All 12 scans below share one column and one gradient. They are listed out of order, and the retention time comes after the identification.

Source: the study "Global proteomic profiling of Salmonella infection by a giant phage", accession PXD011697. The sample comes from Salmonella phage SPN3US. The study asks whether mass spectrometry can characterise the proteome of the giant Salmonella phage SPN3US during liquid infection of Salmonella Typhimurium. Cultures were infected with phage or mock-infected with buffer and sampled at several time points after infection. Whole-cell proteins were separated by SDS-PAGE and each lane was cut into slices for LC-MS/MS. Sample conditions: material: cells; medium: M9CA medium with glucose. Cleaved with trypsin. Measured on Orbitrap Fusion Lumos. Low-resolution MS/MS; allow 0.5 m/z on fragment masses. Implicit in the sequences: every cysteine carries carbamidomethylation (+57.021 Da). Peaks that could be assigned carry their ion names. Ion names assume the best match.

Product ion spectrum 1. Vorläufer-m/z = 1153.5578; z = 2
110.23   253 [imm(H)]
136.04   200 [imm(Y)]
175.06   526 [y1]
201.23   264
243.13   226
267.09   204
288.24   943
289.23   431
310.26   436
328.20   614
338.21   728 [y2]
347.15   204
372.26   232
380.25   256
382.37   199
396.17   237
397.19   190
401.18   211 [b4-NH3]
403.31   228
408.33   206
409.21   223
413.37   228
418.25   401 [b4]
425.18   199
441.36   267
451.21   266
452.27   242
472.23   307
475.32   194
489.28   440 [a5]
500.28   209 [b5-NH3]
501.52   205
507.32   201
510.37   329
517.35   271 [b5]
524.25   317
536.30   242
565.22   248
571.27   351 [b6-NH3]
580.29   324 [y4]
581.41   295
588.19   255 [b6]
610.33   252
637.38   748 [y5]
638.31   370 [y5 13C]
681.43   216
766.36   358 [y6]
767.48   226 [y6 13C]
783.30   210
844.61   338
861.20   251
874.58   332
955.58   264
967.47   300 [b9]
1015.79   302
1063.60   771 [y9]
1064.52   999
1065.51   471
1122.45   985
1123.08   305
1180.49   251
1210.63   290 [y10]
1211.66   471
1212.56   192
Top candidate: VNM[Oxidation]GVAIEHEFPSIEGLEYR
Estimated probability: 0.99
RT (min): 77.5

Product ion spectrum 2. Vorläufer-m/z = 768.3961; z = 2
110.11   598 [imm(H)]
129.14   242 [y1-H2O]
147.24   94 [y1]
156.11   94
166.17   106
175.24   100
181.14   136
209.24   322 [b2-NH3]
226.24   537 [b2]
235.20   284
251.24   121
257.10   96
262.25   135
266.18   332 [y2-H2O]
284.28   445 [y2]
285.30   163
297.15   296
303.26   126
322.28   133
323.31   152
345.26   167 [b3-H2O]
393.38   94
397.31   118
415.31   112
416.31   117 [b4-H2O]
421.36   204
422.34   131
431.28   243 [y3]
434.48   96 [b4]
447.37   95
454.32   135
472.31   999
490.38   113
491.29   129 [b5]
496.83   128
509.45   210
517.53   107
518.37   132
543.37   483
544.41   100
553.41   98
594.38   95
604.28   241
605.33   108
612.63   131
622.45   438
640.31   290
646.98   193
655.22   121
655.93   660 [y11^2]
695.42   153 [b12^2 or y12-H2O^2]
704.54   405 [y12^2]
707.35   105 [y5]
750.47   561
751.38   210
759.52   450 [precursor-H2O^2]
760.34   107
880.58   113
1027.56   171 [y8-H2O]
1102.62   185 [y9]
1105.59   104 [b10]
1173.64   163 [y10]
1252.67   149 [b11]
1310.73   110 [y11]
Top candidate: KPHAGNSHYLFHK
Estimated probability: 0.99
RT (min): 34.4

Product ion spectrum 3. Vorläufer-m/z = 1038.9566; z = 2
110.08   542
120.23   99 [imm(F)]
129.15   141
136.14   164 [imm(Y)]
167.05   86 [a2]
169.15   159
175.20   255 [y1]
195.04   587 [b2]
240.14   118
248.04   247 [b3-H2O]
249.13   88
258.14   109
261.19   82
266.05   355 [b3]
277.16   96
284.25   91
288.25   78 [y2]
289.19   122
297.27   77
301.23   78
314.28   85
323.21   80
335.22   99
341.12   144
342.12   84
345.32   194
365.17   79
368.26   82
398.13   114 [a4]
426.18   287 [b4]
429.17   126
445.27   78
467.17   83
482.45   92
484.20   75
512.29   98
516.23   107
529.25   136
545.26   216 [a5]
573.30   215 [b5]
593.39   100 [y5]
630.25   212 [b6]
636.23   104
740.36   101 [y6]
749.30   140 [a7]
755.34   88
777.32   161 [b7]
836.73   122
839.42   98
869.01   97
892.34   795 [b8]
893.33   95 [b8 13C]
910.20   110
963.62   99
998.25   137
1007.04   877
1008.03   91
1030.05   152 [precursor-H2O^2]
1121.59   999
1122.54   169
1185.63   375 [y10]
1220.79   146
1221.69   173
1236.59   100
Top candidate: HGACFGFDPNAYFGTM[Oxidation]IR
Estimated probability: 0.99
RT (min): 77.1

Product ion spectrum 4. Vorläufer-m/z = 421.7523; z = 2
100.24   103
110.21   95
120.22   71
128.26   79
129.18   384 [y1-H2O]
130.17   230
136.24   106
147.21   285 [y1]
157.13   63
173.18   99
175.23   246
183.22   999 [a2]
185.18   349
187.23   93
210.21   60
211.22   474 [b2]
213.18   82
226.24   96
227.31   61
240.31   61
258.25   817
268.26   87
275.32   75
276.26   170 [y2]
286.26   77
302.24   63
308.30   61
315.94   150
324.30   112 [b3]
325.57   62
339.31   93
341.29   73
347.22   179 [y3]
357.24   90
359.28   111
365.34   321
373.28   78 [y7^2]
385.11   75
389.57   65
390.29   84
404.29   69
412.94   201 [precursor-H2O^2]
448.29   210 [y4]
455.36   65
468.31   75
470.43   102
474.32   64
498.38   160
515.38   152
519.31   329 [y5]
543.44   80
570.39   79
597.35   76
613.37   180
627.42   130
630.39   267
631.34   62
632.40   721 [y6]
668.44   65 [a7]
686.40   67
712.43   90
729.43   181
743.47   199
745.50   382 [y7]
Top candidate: PLLATAEK
Estimated probability: 0.99
RT (min): 36.2

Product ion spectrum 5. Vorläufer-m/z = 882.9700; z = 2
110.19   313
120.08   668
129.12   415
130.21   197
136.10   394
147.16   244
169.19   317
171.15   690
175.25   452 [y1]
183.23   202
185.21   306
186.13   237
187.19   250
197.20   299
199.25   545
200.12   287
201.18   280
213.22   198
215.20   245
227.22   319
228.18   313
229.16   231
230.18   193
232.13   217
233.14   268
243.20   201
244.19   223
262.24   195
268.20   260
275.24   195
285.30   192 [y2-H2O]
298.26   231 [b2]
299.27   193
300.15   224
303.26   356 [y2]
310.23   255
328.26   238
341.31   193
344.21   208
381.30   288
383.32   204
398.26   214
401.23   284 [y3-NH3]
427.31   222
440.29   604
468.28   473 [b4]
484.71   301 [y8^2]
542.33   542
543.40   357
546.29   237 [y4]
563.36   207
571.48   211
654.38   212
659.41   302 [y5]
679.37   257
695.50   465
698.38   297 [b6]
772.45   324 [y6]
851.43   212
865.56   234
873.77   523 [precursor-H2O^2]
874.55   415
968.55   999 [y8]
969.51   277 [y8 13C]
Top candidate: [Gln->pyro-Glu]-QWGIDDVPVIIQDKR
Estimated probability: 0.99
RT (min): 84.8

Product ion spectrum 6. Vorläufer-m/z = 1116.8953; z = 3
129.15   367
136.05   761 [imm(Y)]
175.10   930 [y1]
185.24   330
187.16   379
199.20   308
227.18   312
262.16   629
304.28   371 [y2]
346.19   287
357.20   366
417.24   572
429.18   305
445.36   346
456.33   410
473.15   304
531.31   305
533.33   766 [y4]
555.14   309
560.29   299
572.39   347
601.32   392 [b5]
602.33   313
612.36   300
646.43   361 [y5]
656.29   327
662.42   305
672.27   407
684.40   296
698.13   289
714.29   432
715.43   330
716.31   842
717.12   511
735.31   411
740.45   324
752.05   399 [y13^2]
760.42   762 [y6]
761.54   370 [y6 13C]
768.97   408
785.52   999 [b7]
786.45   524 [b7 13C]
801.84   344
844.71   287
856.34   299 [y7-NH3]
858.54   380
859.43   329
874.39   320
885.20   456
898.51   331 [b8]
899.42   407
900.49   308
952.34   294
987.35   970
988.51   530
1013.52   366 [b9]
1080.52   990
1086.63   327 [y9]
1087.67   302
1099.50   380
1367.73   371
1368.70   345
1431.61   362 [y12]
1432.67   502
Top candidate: KNETQLALDGGDNLTYIAPTM[Oxidation]VNLNLTQER
Estimated probability: 0.99
RT (min): 85.0

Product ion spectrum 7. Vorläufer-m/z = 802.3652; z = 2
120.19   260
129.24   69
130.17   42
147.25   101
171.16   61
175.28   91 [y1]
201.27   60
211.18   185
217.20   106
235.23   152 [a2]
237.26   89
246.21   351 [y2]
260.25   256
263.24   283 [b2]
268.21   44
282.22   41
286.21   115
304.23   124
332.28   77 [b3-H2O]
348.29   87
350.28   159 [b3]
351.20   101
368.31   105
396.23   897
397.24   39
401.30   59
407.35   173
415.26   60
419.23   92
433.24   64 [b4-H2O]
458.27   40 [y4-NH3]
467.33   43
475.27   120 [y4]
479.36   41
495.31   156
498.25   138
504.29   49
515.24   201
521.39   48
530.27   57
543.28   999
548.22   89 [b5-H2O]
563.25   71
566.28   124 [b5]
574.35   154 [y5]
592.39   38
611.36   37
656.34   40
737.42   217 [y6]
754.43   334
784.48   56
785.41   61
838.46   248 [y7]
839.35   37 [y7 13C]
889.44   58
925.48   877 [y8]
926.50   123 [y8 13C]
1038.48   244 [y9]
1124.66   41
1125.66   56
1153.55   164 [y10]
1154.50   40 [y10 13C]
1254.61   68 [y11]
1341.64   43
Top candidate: FDSTDISTYVNDAR
Estimated probability: 0.99
RT (min): 67.7

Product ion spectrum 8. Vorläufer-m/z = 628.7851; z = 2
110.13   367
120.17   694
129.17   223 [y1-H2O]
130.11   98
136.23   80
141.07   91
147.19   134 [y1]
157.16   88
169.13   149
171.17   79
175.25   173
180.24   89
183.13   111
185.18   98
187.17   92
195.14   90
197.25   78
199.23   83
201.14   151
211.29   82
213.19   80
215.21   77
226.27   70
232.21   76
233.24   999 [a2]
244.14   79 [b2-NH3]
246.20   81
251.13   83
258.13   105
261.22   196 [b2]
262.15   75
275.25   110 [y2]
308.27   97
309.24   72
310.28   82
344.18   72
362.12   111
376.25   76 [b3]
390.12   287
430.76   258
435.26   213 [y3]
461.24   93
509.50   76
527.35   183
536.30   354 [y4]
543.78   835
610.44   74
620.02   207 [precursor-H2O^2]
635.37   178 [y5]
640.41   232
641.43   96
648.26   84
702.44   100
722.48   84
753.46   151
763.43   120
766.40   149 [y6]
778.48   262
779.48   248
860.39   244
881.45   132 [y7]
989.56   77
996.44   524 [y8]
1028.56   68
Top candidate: FIDDMVTCQK
Estimated probability: 0.99
RT (min): 48.7

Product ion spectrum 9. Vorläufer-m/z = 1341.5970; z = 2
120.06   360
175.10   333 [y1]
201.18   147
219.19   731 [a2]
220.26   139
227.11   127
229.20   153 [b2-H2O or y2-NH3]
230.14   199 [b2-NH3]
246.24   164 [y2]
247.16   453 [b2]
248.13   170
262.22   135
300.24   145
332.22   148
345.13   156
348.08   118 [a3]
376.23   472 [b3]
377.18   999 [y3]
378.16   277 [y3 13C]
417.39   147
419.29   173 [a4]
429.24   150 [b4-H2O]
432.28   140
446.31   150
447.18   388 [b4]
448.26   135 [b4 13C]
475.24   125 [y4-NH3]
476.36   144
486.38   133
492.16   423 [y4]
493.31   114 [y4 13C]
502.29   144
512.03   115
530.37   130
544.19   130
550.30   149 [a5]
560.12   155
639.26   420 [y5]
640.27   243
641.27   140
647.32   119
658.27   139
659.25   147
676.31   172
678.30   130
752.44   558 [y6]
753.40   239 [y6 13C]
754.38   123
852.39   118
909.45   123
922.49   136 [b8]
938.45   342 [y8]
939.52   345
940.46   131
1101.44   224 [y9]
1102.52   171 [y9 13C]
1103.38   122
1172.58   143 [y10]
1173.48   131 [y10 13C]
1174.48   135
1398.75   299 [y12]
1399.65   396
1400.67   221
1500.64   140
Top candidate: FVEAMNDDFNTPEAYSVLFDMAR
Estimated probability: 0.99
RT (min): 101.9

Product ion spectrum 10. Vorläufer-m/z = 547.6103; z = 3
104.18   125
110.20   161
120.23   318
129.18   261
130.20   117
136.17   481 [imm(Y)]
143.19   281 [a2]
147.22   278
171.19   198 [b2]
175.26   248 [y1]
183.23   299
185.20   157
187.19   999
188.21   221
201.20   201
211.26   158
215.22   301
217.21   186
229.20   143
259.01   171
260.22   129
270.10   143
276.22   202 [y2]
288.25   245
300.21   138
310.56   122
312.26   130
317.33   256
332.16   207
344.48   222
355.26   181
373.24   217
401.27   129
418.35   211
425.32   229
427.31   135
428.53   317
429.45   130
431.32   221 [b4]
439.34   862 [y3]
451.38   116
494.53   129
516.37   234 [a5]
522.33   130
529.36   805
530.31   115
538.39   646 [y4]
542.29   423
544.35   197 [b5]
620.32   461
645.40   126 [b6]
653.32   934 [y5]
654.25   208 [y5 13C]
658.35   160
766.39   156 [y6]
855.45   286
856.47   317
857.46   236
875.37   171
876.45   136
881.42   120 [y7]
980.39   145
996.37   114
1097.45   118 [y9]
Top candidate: LGYPITDDLDVYTR
Estimated probability: 0.99
RT (min): 74.5

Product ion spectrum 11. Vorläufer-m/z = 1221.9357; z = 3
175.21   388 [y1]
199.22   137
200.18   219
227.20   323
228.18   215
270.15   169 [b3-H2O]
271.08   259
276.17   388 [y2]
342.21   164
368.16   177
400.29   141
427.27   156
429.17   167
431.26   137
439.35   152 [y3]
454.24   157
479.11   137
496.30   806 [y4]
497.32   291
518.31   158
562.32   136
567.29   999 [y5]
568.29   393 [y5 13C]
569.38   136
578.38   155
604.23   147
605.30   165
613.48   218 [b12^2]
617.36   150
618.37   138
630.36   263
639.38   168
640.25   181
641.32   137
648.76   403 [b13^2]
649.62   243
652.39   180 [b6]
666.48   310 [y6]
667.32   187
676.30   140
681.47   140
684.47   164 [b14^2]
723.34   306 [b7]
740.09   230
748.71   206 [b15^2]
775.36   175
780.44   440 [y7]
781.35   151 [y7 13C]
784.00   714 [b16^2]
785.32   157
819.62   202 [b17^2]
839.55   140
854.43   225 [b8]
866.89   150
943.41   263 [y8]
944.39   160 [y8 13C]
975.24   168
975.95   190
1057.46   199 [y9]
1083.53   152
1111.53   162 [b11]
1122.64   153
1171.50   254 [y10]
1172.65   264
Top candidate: SSLINHAMSGLNAAQAALNTVSNNINNYNVAGYTR
Estimated probability: 0.99
RT (min): 105.8

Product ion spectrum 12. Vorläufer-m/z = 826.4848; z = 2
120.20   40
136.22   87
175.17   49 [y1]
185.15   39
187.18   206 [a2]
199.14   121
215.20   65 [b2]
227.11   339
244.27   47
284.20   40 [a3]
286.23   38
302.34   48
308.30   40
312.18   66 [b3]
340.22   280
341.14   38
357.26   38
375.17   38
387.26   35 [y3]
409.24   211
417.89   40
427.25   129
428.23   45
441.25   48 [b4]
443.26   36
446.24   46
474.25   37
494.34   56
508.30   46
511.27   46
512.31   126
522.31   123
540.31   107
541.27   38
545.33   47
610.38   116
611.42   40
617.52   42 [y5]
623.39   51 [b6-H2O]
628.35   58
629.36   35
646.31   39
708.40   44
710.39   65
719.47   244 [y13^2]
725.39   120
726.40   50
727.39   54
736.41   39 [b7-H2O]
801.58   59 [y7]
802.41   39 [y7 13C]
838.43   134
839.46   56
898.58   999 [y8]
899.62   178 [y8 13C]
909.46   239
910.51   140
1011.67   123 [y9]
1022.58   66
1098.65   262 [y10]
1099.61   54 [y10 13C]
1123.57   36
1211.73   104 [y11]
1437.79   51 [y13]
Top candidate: TLPELSLPALTEIVR
Estimated probability: 0.99
RT (min): 99.5